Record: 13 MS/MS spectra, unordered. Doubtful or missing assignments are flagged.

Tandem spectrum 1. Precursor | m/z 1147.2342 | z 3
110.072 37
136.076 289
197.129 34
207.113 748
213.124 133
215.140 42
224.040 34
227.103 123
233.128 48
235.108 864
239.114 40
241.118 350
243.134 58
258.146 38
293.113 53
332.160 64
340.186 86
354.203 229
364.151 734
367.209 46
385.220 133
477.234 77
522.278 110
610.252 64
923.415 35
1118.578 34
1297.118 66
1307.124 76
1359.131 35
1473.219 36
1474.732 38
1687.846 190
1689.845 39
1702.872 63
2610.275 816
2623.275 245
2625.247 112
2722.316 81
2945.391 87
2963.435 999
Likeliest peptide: AYELPE[Methyl]LPYAYDALEPHIDKETMTIHHTK
Assignment confidence: long shot, 35%
Other candidates: none in contention
Precursor neutral mass: 3438.681 Da
Assigned peaks: 385.22: y(3)+; 522.28: y(4)+; 1687.85: y(14)+; 2610.28: y(22)+; 2963.44: y(25)+; 235.11: b(2)+; 364.15: b(3)+; 477.23: b(4)+; 367.21: y(3)-H2O+; 1297.12: y(22)-NH3++; 1473.22: y(25)-H2O++; 207.11: a(2)+; 197.13: int. TI-H2O; 213.12: int. PE[Methyl]-CO; 215.14: int. TI; 227.10: int. EP; 239.11: int. HT; 241.12: int. PE[Methyl]; 243.13: int. EL; 258.15: int. KE; 293.11: int. YE; 332.16: int. PYA; 340.19: int. ELP; 354.20: int. LPE[Methyl]; 610.25: int. PYAYD; 110.07: immonium H; 136.08: immonium Y

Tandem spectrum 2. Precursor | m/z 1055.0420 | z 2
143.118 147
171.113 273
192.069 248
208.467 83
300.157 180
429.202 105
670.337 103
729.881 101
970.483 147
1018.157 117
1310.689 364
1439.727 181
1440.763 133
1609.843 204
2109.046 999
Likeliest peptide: no confident match
Precursor neutral mass: 2108.069 Da

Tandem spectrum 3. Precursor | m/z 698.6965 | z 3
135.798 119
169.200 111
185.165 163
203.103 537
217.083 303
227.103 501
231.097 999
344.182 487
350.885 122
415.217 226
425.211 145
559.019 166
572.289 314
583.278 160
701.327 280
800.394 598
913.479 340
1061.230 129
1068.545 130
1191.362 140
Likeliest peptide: SE[Methyl]LAPEINEALIVEFYSR
Assignment confidence: toss-up, 40%
Other candidates: none in contention
Precursor neutral mass: 2093.068 Da
Assigned peaks: 425.21: y(3)+; 572.29: y(4)+; 701.33: y(5)+; 800.39: y(6)+; 913.48: y(7)+; 231.10: b(2)+; 344.18: b(3)+; 415.22: b(4)+; 203.10: a(2)+; 227.10: int. PE

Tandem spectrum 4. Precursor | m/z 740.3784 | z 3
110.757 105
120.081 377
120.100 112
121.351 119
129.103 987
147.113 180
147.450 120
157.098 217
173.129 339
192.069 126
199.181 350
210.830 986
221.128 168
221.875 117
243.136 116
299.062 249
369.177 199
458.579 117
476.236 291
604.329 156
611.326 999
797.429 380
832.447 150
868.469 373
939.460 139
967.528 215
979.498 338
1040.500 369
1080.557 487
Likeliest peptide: GVEERPDGVTVTFEVKGE[Methyl]EK
Assignment confidence: long shot, 20%
Other candidates: GVEERPDGVTVTFEVKGEE[Methyl]K - long shot, 20%
Precursor neutral mass: 2218.113 Da
Assigned peaks (first sequence): 147.11: y(1)+; 476.24: y(4)+; 604.33: y(5)+; 832.45: y(7)+; 979.50: y(8)+; 1080.56: y(9)+; 157.10: b(2)+; 939.46: b(9)+; 1040.50: b(10)+; 129.10: a(2)+; 369.18: int. PDGV; 120.08: immonium F

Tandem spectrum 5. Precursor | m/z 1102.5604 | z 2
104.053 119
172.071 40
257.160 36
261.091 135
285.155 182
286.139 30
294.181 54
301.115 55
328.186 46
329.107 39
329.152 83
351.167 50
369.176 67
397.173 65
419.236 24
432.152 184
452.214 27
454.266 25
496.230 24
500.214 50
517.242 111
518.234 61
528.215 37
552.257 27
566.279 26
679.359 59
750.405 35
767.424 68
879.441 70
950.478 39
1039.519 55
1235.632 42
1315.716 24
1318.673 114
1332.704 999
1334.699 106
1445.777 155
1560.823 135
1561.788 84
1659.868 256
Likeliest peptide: MENGIVDLPATLAEALE[Methyl]EFK
Assignment confidence: toss-up, 45%
Other candidates: MENGIVDLPATLAEALEE[Methyl]FK - toss-up, 45%
Precursor neutral mass: 2203.106 Da
Assigned peaks (first sequence): 294.18: y(2)+; 566.28: y(4)+; 679.36: y(5)+; 750.41: y(6)+; 879.44: y(7)+; 950.48: y(8)+; 1235.63: y(11)+; 1332.70: y(12)+; 1445.78: y(13)+; 1560.82: y(14)+; 1659.87: y(15)+; 261.09: b(2)+; 432.15: b(4)+; 528.22: b(5)-NH3+; 172.07: int. NG; 285.16: int. NGI; 301.12: int. ENG; 328.19: int. IVD; 454.27: int. PATLA; 104.05: immonium M

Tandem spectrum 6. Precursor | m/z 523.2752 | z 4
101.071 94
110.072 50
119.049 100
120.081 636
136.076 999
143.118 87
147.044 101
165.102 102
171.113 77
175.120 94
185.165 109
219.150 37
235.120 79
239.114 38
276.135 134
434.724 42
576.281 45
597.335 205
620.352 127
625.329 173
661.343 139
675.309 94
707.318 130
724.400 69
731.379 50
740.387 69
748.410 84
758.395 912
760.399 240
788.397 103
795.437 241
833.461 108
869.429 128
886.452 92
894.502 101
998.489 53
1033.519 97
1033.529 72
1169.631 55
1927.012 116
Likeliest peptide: YPDRE[Methyl]IVAVFQPHTFTR
Assignment confidence: toss-up, 40%
Other candidates: YPDR[Methyl]EIVAVFQPHTFTR - long shot, 25%; YPD[Methyl]REIVAVFQPHTFTR - long shot, 20%
Precursor neutral mass: 2089.072 Da
Assigned peaks (first sequence): 175.12: y(1)+; 661.34: y(5)+; 758.40: y(6)+; 886.45: y(7)+; 1033.52: y(8)+; 1927.01: y(16)+; 675.31: b(5)+; 788.40: b(6)+; 740.39: y(6)-H2O+; 869.43: y(7)-NH3+; 434.72: y(7)-H2O++; 760.40: a(6)+; 143.12: int. VA-CO; 171.11: int. VA; 235.12: int. PH; 239.11: int. HT; 276.14: int. FQ; 625.33: int. PDRE[Methyl]I; 724.40: int. PDRE[Methyl]IV; 101.07: immonium Q; 110.07: immonium H; 120.08: immonium F; 136.08: immonium Y

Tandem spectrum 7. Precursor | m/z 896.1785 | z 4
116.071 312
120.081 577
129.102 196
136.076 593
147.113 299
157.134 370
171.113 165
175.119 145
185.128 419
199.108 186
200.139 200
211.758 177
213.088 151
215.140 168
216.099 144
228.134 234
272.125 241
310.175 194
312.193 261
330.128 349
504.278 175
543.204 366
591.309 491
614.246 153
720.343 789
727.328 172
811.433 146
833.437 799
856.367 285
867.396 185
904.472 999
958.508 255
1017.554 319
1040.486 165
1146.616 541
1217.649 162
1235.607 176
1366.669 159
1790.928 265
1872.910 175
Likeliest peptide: GEE[+14.0157]QYVFADC[+71.0371]AINIAPDSQDLAEIAIESANTAK
Assignment confidence: long shot, 20%
Other candidates: GE[+14.0157]EQYVFADC[+71.0371]AINIAPDSQDLAEIAIESANTAK - long shot, 20%
Precursor neutral mass: 3580.685 Da
Assigned peaks (first sequence): 147.11: y(1)+; 504.28: y(5)+; 591.31: y(6)+; 720.34: y(7)+; 833.44: y(8)+; 904.47: y(9)+; 1017.55: y(10)+; 1146.62: y(11)+; 1217.65: y(12)+; 1872.91: y(18)+; 330.13: b(3)+; 867.40: b(7)+; 129.10: y(1)-H2O+; 200.14: y(2)-H2O+; 157.13: int. AI-CO; 185.13: int. AI; 213.09: int. PD; 216.10: int. SQ; 228.13: int. IN; 272.13: int. E[+14.0157]Q; 543.20: int. PDSQD; 120.08: immonium F; 136.08: immonium Y

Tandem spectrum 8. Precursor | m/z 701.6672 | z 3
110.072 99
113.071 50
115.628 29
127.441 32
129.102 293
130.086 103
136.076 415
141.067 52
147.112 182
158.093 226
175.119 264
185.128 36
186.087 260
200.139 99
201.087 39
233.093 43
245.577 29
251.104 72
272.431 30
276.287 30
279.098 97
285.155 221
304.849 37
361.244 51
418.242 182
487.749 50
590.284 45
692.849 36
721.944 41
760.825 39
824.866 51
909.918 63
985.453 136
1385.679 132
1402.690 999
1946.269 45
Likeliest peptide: NAVVAKFEDE[Methyl]EHDEDTIK
Assignment confidence: long shot, 10%
Other candidates: NAVVAKFEDEE[Methyl]HDEDTIK - long shot, 10%; NAVVAKFEDEEHDE[Methyl]DTIK - long shot, 10%
Precursor neutral mass: 2101.980 Da
Assigned peaks (first sequence): 147.11: y(1)+; 361.24: y(3)+; 760.83: y(12)++; 824.87: y(13)++; 909.92: y(15)++; 186.09: b(2)+; 285.16: b(3)+; 487.75: b(9)++; 129.10: y(1)-H2O+; 130.09: y(1)-NH3+; 158.09: a(2)+; 110.07: immonium H

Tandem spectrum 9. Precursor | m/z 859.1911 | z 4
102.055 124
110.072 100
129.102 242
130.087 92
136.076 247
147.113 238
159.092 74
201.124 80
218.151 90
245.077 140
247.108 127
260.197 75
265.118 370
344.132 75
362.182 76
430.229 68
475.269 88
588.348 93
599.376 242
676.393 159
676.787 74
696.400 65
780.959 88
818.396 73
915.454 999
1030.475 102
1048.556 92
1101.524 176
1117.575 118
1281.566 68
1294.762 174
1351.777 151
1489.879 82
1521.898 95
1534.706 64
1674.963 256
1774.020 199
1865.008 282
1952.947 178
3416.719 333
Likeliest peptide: Q[Ammonia-loss]LHLLTSKPILYVANVSEDEVADPSGNENVAK
Assignment confidence: long shot, 35%
Other candidates: none in contention
Precursor neutral mass: 3432.735 Da
Assigned peaks: 147.11: y(1)+; 218.15: y(2)+; 818.40: y(8)+; 915.45: y(9)+; 1030.48: y(10)+; 1101.52: y(11)+; 362.18: b(3)+; 475.27: b(4)+; 588.35: b(5)+; 1489.88: b(13)+; 780.96: b(14)++; 1674.96: b(15)+; 1774.02: b(16)+; 1117.58: b(20)++; 129.10: y(1)-H2O+; 130.09: y(1)-NH3+; 201.12: y(2)-NH3+; 245.08: int. ED; 102.06: immonium E; 110.07: immonium H; 136.08: immonium Y

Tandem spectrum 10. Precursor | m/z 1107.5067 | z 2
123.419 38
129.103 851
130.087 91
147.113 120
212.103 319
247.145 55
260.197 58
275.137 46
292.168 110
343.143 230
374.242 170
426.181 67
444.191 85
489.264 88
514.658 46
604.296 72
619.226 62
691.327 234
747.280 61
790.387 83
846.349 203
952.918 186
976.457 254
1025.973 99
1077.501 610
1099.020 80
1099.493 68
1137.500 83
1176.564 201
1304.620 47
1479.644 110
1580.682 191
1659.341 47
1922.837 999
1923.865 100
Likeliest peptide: YKPN[+0.9840]MTC[+71.0371]QVTGEVSDDNLK
Assignment confidence: toss-up, 45%
Other candidates: YKPNMTC[+71.0371]Q[+0.9840]VTGEVSDDNLK - toss-up, 45%
Precursor neutral mass: 2212.999 Da
Assigned peaks (first sequence): 147.11: y(1)+; 260.20: y(2)+; 374.24: y(3)+; 489.26: y(4)+; 604.30: y(5)+; 691.33: y(6)+; 790.39: y(7)+; 976.46: y(9)+; 1077.50: y(10)+; 1176.56: y(11)+; 1304.62: y(12)+; 1922.84: y(17)+; 1025.97: y(18)++; 292.17: b(2)+; 1137.50: b(9)+; 129.10: y(1)-H2O+; 130.09: y(1)-NH3+; 952.92: y(17)-H2O++; 275.14: b(2)-NH3+; 747.28: int. PN[+0.9840]MTC[+71.0371]Q

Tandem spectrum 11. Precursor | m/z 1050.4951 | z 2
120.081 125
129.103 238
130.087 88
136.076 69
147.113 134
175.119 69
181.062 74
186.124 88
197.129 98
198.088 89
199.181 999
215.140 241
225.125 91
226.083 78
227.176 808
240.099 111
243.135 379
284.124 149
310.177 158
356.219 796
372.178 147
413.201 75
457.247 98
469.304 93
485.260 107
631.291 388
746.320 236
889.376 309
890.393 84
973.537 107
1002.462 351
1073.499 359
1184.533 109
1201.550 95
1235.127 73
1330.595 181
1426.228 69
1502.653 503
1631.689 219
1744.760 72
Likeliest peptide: LIELEGDEQALE[+14.0157]DC[+71.0371]FYK
Assignment confidence: toss-up, 40%
Other candidates: none in contention
Precursor neutral mass: 2098.976 Da
Assigned peaks: 147.11: y(1)+; 310.18: y(2)+; 457.25: y(3)+; 631.29: y(4)+; 746.32: y(5)+; 889.38: y(6)+; 1002.46: y(7)+; 1073.50: y(8)+; 1201.55: y(9)+; 1330.60: y(10)+; 1502.65: y(12)+; 1631.69: y(13)+; 227.18: b(2)+; 356.22: b(3)+; 469.30: b(4)+; 129.10: y(1)-H2O+; 130.09: y(1)-NH3+; 1184.53: y(9)-NH3+; 199.18: a(2)+; 215.14: int. IE-CO; 225.13: int. IE-H2O; 243.14: int. IE; 372.18: int. ELE; 485.26: int. IELE; 120.08: immonium F; 136.08: immonium Y

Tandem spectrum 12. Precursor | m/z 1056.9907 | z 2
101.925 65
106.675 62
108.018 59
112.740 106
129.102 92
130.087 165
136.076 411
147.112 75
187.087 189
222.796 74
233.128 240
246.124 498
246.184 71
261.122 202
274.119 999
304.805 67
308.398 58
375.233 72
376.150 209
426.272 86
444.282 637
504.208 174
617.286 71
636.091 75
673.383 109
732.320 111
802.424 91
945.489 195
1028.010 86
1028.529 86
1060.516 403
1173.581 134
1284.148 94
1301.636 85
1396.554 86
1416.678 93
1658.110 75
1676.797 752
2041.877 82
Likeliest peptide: SWYPYDQLDE[Methyl]ETQPTVK
Assignment confidence: likely, 80%
Other candidates: SWYPYDQLDEE[Methyl]TQPTVK - long shot, 10%
Precursor neutral mass: 2111.967 Da
Assigned peaks (first sequence): 147.11: y(1)+; 246.18: y(2)+; 444.28: y(4)+; 673.38: y(6)+; 802.42: y(7)+; 945.49: y(8)+; 1060.52: y(9)+; 1173.58: y(10)+; 1301.64: y(11)+; 1416.68: y(12)+; 1676.80: y(14)+; 274.12: b(2)+; 129.10: y(1)-H2O+; 130.09: y(1)-NH3+; 426.27: y(4)-H2O+; 246.12: a(2)+; 233.13: int. YP-CO; 261.12: int. YP; 376.15: int. PYD; 504.21: int. PYDQ; 732.32: int. PYDQLD; 136.08: immonium Y

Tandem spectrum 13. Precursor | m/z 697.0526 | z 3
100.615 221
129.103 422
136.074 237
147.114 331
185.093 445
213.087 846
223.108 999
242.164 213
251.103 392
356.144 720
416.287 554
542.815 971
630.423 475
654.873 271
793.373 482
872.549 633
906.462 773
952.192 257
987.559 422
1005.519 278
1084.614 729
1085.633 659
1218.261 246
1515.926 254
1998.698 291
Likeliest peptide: SYIDKGELVPDE[Methyl]VTIGIVK
Assignment confidence: very likely, 85%
Other candidates: none in contention
PTMs: methylation on E12
Chemical formula: C95H157N21O31
Calculated monoisotopic mass: 2088.1354 Da
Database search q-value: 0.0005
Precursor neutral mass: 2088.136 Da
Assigned peaks: 147.11: y(1)+; 416.29: y(4)+; 630.42: y(6)+; 872.55: y(8)+; 987.56: y(9)+; 1084.61: y(10)+; 542.82: y(10)++; 251.10: b(2)+; 793.37: b(7)+; 906.46: b(8)+; 1005.52: b(9)+; 129.10: y(1)-H2O+; 223.11: a(2)+; 185.09: int. PD-CO; 213.09: int. PD; 356.14: int. PDE[Methyl]; 136.07: immonium Y

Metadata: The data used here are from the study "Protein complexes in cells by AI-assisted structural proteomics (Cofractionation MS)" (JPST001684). Material from Bacillus subtilis subsp. subtilis str. 168 was analysed. Protease used: trypsin. The peptides were measured on Q Exactive.